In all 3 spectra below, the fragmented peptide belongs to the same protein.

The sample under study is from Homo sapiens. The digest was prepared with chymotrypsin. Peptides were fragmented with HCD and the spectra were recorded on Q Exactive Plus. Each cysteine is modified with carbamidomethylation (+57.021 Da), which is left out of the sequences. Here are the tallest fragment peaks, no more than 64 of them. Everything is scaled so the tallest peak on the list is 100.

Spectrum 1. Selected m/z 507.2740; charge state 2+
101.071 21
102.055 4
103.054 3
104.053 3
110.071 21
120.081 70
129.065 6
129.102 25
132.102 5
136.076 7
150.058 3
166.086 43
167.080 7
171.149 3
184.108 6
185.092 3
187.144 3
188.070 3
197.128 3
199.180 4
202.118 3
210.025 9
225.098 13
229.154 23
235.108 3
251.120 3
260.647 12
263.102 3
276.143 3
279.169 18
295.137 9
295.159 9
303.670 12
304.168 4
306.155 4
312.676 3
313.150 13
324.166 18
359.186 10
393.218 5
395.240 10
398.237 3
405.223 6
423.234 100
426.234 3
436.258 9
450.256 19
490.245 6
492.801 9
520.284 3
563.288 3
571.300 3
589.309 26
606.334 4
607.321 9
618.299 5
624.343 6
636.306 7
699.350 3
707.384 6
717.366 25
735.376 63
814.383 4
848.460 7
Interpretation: HSVVPSQIF
Estimated probability: 99%
Matched peaks: immonium Q (101.071), immonium H (110.071), immonium F (120.081), y1 (166.086), internal-PS-H2O (167.080), internal-PS (185.092), internal-VP (197.128), b2 (225.098), b5++ (260.647), y2 (279.169), internal-PSQ-H2O (295.137), b6-H2O++ (295.159), b3-H2O (306.155), internal-PSQ (313.150), b3 (324.166), b7-H2O++ (359.186), a4 (395.240), b4-H2O (405.223), b4 (423.234), internal-PSQI (426.234), b5 (520.284), b6-H2O (589.309), b6 (607.321), a7 (707.384), b7-H2O (717.366), b7 (735.376), b8 (848.460)

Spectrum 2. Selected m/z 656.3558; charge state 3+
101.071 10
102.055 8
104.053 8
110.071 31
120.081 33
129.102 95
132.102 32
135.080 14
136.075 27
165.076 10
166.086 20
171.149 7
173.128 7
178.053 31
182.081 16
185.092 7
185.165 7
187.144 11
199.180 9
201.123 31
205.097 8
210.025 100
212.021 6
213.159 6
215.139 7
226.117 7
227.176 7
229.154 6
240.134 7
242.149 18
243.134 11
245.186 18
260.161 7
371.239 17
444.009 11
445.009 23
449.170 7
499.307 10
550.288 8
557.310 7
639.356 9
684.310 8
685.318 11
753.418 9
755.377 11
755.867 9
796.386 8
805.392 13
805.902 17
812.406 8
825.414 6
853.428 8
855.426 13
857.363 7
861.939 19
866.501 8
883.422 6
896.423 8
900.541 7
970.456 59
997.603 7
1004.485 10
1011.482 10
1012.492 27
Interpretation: ITRPGNTDDPSGGNKVLLL
Estimated probability: 99%
Matched peaks: y1 (132.102), a2 (187.144), b2 (215.139), y2-H2O (227.176), y2 (245.186), b3 (371.239), y10++ (499.307), b6 (639.356), b15++ (755.867), b16-H2O++ (796.386), b16++ (805.392), b17-NH3++ (853.428), b8 (855.426), b17++ (861.939), y9 (900.541), b9 (970.456), y10 (997.603)

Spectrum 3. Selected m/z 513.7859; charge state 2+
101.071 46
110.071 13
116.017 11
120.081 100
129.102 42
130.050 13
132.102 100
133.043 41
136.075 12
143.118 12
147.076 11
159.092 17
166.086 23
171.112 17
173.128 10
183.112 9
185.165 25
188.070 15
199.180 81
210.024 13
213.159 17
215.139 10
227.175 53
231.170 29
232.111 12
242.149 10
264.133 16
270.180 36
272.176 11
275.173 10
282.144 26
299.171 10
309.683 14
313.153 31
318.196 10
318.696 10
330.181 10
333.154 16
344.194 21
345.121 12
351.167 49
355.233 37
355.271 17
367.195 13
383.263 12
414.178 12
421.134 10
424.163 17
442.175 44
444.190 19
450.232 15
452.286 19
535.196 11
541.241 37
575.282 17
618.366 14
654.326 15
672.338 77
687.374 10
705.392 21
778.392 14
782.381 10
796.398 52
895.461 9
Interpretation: IIQPPSCVL
Estimated probability: 99%
Matched peaks: immonium Q (101.071), y1 (132.102), immonium C(cam) (133.043), a2 (199.180), y2-H2O (213.159), b2 (227.175), y2 (231.170), internal-PPS-H2O (264.133), internal-PPS (282.144), internal-PSC (345.121), b3 (355.233), internal-PPSC (442.175), internal-PSCV (444.190), b4 (452.286), internal-PPSCV (541.241), y5 (575.282), y6-H2O (654.326), y6 (672.338), b7-H2O (778.392), y7-H2O (782.381), b7 (796.398), b8 (895.461)

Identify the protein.
Heterogeneous nuclear ribonucleoprotein L-like (HNRNPLL, Q8WVV9).

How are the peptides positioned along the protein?
ITRPGNTDDPSGGNKVLLL (153-171), HSVVPSQIF (410-418), IIQPPSCVL (448-456).

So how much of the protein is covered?
Covered: 37 of 542 residues = 7%.